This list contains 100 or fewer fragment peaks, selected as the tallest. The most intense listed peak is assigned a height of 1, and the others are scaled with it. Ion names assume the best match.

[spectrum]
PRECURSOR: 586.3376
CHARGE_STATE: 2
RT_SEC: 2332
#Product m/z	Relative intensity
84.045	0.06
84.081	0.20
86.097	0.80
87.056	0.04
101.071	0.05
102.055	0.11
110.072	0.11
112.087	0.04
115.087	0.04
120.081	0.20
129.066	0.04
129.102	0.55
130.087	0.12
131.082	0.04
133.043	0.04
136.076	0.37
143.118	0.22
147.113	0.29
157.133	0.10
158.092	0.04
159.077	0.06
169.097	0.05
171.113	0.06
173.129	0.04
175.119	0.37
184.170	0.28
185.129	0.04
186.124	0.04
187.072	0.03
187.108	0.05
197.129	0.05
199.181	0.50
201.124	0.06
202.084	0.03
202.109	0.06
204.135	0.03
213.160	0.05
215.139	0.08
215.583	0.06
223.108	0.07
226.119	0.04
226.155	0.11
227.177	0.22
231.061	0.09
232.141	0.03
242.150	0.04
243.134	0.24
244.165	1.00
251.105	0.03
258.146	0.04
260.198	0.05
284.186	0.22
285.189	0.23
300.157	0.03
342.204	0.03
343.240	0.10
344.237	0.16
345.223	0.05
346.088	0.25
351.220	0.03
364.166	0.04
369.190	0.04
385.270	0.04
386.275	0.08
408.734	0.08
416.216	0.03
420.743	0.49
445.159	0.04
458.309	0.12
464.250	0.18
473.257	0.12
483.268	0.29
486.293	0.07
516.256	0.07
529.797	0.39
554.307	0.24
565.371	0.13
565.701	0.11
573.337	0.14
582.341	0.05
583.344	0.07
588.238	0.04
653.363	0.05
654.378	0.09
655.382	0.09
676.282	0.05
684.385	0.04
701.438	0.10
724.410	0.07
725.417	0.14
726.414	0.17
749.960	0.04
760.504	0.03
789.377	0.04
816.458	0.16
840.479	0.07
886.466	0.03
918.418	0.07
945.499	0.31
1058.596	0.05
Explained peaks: 175.12 is y1 | 345.22 is y3 | 458.31 is y4 | 573.34 is y5 | 701.44 is y6 | 351.22 is y6^2 | 816.46 is y7 | 408.73 is y7^2 | 945.50 is y8 | 473.26 is y8^2 | 1058.60 is y9 | 529.80 is y9^2 | 227.18 is b2 | 158.09 is y1-17 | 464.25 is y8-18^2 | 199.18 is a2 | 300.16 is internal DLA | 84.05 is imm. E-18 | 84.08 is imm. K-17 | 86.10 is imm. L/I | 102.06 is imm. E | 112.09 is imm. R-17
Suggested sequence: ILEDKDLAVR
Conf.: high, 99%
PTMs: none; Calculated mass: 1170.6608 Da; Mass error: -0.2 ppm; Share of listed intensity explained: 32%; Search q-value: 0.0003; From protein: ATP-dependent Clp protease ATP-binding subunit clpA homolog (clpC, D1J7B8); Protein positions: 449-458
Likely interfering peptide: DDDVAAVPPGGR (2+), giving 231.06 is b2 | 232.14 is y2 | 346.09 is b3 | 445.16 is b4 | 483.27 is y5 | 582.34 is y6 | 724.41 is y8

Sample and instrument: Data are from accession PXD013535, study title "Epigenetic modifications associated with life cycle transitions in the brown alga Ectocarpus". The sample analysed here came from Ectocarpus siliculosus. Sample conditions: strain: Ec32; material: histones from isolated nuclei; extract: acid-extracted histones, SDS-PAGE gel band, protease digest. The enzyme used for digestion was trypsin. Run on Q Exactive HF-X, fragmented with HCD.